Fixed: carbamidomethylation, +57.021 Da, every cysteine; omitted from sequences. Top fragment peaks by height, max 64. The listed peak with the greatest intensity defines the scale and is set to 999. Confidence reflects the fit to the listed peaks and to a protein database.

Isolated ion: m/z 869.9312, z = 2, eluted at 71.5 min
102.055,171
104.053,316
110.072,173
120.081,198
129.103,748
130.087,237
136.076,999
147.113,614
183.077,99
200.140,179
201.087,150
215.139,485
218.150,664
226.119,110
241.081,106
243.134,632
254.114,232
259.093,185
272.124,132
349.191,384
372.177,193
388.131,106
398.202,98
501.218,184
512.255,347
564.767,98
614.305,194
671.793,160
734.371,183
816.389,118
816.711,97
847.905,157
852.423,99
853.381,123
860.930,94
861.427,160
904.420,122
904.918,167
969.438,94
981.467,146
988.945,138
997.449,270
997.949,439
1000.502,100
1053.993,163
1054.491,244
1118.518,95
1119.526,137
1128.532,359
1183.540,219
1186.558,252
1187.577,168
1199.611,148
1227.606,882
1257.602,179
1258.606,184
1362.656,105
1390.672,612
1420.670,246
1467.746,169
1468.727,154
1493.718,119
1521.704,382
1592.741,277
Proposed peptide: [Acetyl]-ASAPTPREEFVYMAK
Match probability: 99%
PTMs: acetylation on the N-terminus; Molecular formula: C78H119N19O24S; Monoisotopic mass: 1737.8396 Da; Explained intensity: 61%; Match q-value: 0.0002; Measured neutral mass: 1737.848 Da
Annotated peaks: {"102.055": "imm E", "104.053": "imm M", "120.081": "imm F", "129.103": "y1-H2O", "130.087": "y1-NH3", "136.076": "imm Y", "147.113": "y1", "183.077": "b2-H2O", "200.140": "y2-H2O", "201.087": "b2", "218.150": "y2", "241.081": "internal EE-H2O", "254.114": "b3-H2O", "259.093": "internal EE", "272.124": "b3", "349.191": "y3", "512.255": "y4", "564.767": "b10++", "614.305": "b11++", "734.371": "y12++", "852.423": "b8", "860.930": "precursor-H2O++", "861.427": "precursor-H2O++ 13C", "981.467": "b9", "1128.532": "b10", "1199.611": "a11", "1227.606": "b11", "1390.672": "b12", "1467.746": "y12", "1493.718": "a13", "1521.704": "b13", "1592.741": "b14"}

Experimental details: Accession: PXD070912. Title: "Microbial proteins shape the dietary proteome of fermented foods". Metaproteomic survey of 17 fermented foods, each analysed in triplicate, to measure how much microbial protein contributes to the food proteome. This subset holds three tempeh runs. Conditions of this sample: material: tempeh; extract: SDS lysate, S-Trap tryptic peptides. The proteins were cleaved with trypsin. Acquired on Orbitrap Exploris 480 with HCD.